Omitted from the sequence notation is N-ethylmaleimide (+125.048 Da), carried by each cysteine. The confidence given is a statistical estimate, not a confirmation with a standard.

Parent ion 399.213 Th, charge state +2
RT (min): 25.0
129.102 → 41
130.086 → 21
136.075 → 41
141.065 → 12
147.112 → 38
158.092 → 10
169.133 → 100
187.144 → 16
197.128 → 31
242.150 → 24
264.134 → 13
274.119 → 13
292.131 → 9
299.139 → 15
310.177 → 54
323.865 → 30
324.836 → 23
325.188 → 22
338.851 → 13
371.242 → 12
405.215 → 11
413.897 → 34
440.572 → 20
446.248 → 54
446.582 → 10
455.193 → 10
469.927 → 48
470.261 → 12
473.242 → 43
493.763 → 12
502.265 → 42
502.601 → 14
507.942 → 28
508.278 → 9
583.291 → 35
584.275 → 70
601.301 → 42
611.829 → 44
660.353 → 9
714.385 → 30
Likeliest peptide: VPAGYYK [0.90]
Elemental formula: C39H56N8O10; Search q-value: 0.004; Neutral mass: 796.411 Da
Interpreted peaks:
m/z 147.112: y1
m/z 310.177: y2
m/z 473.242: y3
m/z 601.301: y5
m/z 197.128: b2
m/z 325.188: b4
m/z 129.102: y1-H2O
m/z 130.086: y1-NH3
m/z 584.275: y5-NH3
m/z 169.133: a2
m/z 292.131: int. AGY
m/z 455.193: int. AGYY
m/z 136.075: immonium Y

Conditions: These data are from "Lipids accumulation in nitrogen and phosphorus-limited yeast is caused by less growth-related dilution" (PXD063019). The study covers Yarrowia lipolytica and Rhodotorula toruloides. Conditions of this sample: strain: IFO0880; material: cells; method: label-free data-dependent acquisition, Orbitrap Fusion Lumos. Proteolytic enzyme: trypsin. The peptide ions were fragmented by HCD.